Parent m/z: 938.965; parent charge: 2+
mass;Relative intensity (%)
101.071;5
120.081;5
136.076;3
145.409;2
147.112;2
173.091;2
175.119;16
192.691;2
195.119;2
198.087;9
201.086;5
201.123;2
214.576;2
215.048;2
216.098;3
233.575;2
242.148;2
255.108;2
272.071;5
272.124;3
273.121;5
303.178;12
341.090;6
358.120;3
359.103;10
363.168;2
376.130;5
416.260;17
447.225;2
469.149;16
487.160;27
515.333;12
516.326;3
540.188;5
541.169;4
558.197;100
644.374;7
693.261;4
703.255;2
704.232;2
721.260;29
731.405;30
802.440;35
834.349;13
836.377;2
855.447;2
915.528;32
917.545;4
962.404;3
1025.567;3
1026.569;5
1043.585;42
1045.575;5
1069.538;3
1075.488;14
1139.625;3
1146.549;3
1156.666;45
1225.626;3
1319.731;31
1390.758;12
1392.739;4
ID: C(pyrocam)AGSQAYLQLASEVIQR
ID confidence: moderate
Measured neutral mass: 1875.915 Da
Annotated peaks: 101.071 -> imm. Q, 136.076 -> imm. Y, 175.119 -> y1, 198.087 -> int. SQ-18, 215.048 -> b2, 216.098 -> int. SQ, 242.148 -> int. LQ, 255.108 -> int. GSQ-18, 272.071 -> b3, 273.121 -> int. GSQ, 303.178 -> y2, 341.090 -> b4-18, 359.103 -> b4, 363.168 -> int. QAY, 416.260 -> y3, 469.149 -> b5-18, 487.160 -> b5, 515.333 -> y4, 540.188 -> b6-18, 541.169 -> b6-17, 558.197 -> b6, 644.374 -> y5, 703.255 -> b7-18, 704.232 -> b7-17, 721.260 -> b7, 731.405 -> y6, 802.440 -> y7, 834.349 -> b8, 915.528 -> y8, 962.404 -> b9, 1025.567 -> y9-18, 1026.569 -> y9-17, 1043.585 -> y9, 1075.488 -> b10, 1156.666 -> y10, 1319.731 -> y11, 1390.758 -> y12

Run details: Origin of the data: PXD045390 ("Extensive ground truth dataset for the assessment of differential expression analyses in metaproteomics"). The protease used was trypsin. Acquisition details: instrument Orbitrap Exploris 480, fragmentation HCD.